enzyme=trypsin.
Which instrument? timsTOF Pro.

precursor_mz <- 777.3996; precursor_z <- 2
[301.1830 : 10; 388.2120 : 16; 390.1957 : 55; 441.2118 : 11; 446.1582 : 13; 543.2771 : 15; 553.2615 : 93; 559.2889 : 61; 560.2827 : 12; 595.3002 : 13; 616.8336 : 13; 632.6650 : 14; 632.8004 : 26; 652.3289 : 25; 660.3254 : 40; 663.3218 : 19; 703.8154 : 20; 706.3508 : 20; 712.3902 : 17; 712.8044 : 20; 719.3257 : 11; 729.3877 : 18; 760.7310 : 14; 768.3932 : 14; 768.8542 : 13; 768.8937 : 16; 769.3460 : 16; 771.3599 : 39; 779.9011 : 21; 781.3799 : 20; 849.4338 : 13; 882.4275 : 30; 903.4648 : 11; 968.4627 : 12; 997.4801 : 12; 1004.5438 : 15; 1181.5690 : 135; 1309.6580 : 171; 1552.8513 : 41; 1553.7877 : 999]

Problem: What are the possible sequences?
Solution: MLKGETIEVYGEGK
ID confidence: very high

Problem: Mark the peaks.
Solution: 390.20 is y4, 553.26 is y5, 559.29 is b5, 652.33 is y6, 660.33 is b6, 768.39 is precursor-H2O^2+, 768.89 is precursor-NH3^2+, 781.38 is y7, 1181.57 is y11, 1309.66 is y12, 1553.79 is precursor

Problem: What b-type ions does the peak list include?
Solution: b5 and b6.

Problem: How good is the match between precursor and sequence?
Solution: The calculated m/z is 777.3976, so the error is +2.5 ppm.

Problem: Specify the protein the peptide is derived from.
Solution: UDP-N-acetylglucosamine 4-epimerase (CCNA_02463, A0A0H3CC61), residues 205 to 218.

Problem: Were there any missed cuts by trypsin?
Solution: No cut occurred after K3, so the count is 1.